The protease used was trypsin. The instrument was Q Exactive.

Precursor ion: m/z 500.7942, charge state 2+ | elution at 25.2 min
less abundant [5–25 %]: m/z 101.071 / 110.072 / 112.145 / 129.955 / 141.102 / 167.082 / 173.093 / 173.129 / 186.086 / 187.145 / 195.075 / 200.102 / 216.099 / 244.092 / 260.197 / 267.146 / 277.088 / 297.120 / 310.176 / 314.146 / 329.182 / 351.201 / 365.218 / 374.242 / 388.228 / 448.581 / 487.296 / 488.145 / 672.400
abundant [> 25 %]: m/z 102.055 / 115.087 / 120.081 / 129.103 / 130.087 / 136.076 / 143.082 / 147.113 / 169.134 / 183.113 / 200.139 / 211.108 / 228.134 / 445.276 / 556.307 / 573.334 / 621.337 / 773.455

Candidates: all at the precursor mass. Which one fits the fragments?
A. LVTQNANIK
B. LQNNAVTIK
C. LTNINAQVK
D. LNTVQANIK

Which one? D, LNTVQANIK.

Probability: 99%
Annotated peaks: y1-H2O at 129.103; y1 at 147.113; b2 at 228.134; y1-NH3 at 130.087; y5 at 573.334; b2-NH3 at 211.108; y4 at 445.276; y7 at 773.455; b5 at 556.307; a2 at 200.139; y6 at 672.400; b3 at 329.182; internal QA at 200.102; internal QAN at 314.146; internal NT at 216.099; imm. Q at 101.071; y2 at 260.197; y3 at 374.242; internal AN at 186.086